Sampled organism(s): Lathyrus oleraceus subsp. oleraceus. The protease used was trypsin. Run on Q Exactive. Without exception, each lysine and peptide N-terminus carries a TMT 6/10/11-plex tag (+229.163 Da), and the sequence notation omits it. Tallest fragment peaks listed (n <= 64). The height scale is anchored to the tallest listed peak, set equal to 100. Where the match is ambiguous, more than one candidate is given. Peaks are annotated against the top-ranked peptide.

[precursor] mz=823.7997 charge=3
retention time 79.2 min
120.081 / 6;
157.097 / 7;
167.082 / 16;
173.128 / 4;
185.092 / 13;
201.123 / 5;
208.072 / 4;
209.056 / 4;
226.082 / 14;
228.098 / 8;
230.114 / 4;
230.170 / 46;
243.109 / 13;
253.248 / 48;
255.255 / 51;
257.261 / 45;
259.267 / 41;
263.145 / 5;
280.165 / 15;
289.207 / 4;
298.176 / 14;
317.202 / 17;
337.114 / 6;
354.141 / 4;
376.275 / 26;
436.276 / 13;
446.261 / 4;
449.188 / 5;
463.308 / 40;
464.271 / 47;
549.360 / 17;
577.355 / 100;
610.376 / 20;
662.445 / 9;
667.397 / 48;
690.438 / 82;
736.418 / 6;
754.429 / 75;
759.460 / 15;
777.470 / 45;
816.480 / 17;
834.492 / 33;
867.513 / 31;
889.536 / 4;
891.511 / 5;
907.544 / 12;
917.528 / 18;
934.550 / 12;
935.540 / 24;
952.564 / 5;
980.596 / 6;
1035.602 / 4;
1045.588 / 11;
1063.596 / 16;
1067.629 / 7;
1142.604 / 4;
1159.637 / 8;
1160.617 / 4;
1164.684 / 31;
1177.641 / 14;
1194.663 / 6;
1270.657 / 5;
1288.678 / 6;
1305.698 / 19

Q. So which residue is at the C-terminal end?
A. Lysine, K.

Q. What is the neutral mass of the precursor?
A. 2468.377 Da, obtained as 3 × (m/z − 1.00728).

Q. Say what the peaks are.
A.
mz,ion
376.275,y1 +K
463.308,y2 +S
610.376,y3 +F
667.397,y4 +G
754.429,y5 +S
867.513,y6 +L
980.596,y7 +L
1067.629,y8 +S
1164.684,y9 +P
317.202,b1 +S
464.271,b2 +F
577.355,b3 +L
690.438,b4 +L
777.470,b5 +S
834.492,b6 +G
935.540,b7 +T
1063.596,b8 +Q
1177.641,b9 +N
1305.698,b10 +Q
736.418,y5-H2O
446.261,b2-H2O
759.460,b5-H2O
816.480,b6-H2O
917.528,b7-H2O
1045.588,b8-H2O
1159.637,b9-H2O
1160.617,b9-NH3
1288.678,b10-NH3
289.207,a1
436.276,a2
549.360,a3
662.445,a4
907.544,a7
1035.602,a8
157.097,int PS-CO
167.082,int PS-H2O
173.128,int LS-CO
185.092,int PS
201.123,int LS
230.114,int TQ
243.109,int QN
280.165,int PSL-H2O
298.176,int PSL
120.081,immonium F
230.170,intact tag

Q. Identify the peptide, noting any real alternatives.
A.
* SFLLSGTQNQPSLLSGFSK (firm, 99%)

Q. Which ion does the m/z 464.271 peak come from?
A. m/z 464.271, ion b2, the first 2 residues (SF), charge 1+.

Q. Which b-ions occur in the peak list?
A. b1, b2, b3, b4, b5, b6, b7, b8, b9 and b10.